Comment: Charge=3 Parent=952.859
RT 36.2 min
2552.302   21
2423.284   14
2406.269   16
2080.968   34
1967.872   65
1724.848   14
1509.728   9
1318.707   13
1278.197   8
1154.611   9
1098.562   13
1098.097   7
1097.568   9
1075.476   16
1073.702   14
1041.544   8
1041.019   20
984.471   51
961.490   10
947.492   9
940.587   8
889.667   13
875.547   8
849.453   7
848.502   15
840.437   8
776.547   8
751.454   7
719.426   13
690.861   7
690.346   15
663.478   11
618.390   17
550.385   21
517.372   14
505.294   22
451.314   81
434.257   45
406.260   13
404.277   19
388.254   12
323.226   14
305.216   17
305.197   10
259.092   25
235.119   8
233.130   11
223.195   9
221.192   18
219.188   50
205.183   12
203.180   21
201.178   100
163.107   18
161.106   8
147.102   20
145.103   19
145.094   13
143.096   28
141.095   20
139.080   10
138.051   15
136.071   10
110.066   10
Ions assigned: [(451.314, "y1"), (1967.872, "b15"), (434.257, "b1"), (2080.968, "b16"), (505.294, "b2"), (550.385, "y2"), (305.216, "whole tag"), (2406.269, "y19-NH3"), (690.346, "b9++"), (2423.284, "y19"), (719.426, "b4"), (406.260, "a1"), (663.478, "y3"), (961.490, "b6-H2O"), (776.547, "y4")]
Call: [iTRAQ8plex]-EALTEMREDESEGADILLVK[iTRAQ8plex]
Probability: 0.90
Alternatives: none
Molecular formula: C108[13C]14H206N30[15N]2O43S; Monoisotopic mass: 2855.5048 Da; Share of listed intensity explained: 32%; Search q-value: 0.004; Observed mass: 2855.555 Da; Residues whose order the peaks leave open: L3-T4, E5-D9, E10-D15

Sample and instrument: The sample originates from Arachis hypogaea. Recorded for this sample: run type: fraction series; material: shell; extract: high-pH reversed-phase peptide fraction; itraq channels: mixed treatment conditions. Proteins were proteolysed with trypsin. Note that the instrument was TripleTOF 5600.